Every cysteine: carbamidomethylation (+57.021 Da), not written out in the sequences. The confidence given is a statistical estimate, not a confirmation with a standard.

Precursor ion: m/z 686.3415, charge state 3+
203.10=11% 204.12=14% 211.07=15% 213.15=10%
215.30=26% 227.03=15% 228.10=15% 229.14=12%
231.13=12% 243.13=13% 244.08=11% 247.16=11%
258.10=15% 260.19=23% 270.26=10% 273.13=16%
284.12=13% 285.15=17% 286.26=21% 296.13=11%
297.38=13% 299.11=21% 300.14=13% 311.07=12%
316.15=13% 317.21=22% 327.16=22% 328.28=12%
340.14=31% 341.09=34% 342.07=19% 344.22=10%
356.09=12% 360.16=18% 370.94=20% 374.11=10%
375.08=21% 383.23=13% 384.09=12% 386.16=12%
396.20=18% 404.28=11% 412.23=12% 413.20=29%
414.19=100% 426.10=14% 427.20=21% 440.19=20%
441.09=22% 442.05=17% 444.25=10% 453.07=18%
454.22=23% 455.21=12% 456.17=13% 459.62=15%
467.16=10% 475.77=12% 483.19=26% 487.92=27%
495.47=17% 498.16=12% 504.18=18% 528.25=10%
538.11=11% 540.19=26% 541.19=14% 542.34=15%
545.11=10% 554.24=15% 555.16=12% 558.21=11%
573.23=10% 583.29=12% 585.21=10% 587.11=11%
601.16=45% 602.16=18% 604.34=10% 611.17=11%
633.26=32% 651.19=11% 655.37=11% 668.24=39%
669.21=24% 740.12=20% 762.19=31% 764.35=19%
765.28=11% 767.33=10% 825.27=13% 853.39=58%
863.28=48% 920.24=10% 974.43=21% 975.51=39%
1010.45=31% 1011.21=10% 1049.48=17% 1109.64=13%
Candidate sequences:
1. NAMSGKPSFYPIYPEDLK (0.98)
Elemental formula: C95H141N21O28S | Mass error: +2.5 ppm | Intensity explained: 15% | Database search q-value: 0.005 | Protein: Stress response UPF0229 protein YhbH (yhbH, P45742) | Taxon: Bacillus subtilis | Observed mass: 2056.003 Da
Matched peaks: {"y2": 260.19, "b3-18": 299.11, "b3": 317.21, "y3": 375.08, "y4": 504.18, "b10^2": 542.34, "y5": 601.16, "y5+i": 602.16, "b7-18": 668.24, "y6": 764.35, "y6+i": 765.28, "b9": 920.24, "y8": 974.43}

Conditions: Organism: Bacillus subtilis subsp. subtilis NCIB 3610 = ATCC 6051 = DSM 10. Recorded for this sample: strain: NCIB 3610; material: pellicle biofilm cells; time: 32 h. The digesting enzyme was trypsin. Ions fragmented via HCD. Fragment masses are of low resolution, good to about 0.5 m/z.